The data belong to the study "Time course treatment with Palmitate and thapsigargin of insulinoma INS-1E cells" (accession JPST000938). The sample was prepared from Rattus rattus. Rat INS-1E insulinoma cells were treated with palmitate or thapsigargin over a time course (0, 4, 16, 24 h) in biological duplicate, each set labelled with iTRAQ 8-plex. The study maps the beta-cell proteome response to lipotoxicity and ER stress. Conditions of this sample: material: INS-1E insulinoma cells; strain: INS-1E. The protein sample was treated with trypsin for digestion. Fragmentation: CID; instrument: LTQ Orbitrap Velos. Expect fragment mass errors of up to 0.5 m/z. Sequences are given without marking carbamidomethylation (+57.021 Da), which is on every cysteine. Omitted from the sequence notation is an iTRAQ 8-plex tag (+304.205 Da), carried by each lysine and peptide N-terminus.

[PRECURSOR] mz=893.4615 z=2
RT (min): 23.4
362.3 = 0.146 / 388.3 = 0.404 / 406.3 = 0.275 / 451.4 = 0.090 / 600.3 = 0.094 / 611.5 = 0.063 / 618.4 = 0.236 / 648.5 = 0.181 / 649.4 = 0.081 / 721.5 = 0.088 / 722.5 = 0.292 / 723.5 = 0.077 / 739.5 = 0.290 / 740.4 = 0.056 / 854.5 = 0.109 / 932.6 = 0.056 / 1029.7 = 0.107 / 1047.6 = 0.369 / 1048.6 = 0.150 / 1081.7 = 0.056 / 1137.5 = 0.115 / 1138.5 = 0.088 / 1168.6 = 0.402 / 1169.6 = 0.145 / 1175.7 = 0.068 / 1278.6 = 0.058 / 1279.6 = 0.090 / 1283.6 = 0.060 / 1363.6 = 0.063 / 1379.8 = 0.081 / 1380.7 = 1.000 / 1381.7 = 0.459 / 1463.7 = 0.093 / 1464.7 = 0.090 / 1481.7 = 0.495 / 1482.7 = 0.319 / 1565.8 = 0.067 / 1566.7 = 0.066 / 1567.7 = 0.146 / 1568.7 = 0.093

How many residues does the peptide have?
It contains 10 residues.

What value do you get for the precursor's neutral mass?
That works out to 1784.908 Da: (m/z − 1.00728) × 2.

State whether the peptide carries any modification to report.
No modification to report.

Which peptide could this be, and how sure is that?
TPDSNLDQCK
Probability: 99%

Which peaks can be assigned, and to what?
| m/z | ion |
|---|---|
| 406.3 | b1 |
| 451.4 | y1 |
| 600.3 | b3-18 |
| 611.5 | y2 |
| 618.4 | b3 |
| 721.5 | y3-18 |
| 722.5 | y3-17 |
| 723.5 | y3-17 M+1 |
| 739.5 | y3 |
| 740.4 | y3 M+1 |
| 854.5 | y4 |
| 932.6 | b6 |
| 1029.7 | b7-18 |
| 1047.6 | b7 |
| 1048.6 | b7 M+1 |
| 1081.7 | y6 |
| 1168.6 | y7 |
| 1169.6 | y7 M+1 |
| 1175.7 | b8 |
| 1283.6 | y8 |
| 1363.6 | y9-17 |
| 1380.7 | y9 |
| 1381.7 | y9 M+1 |

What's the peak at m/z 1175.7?
At m/z 1175.7: b8, corresponding to the first 8 residues (TPDSNLDQ), charge 1+.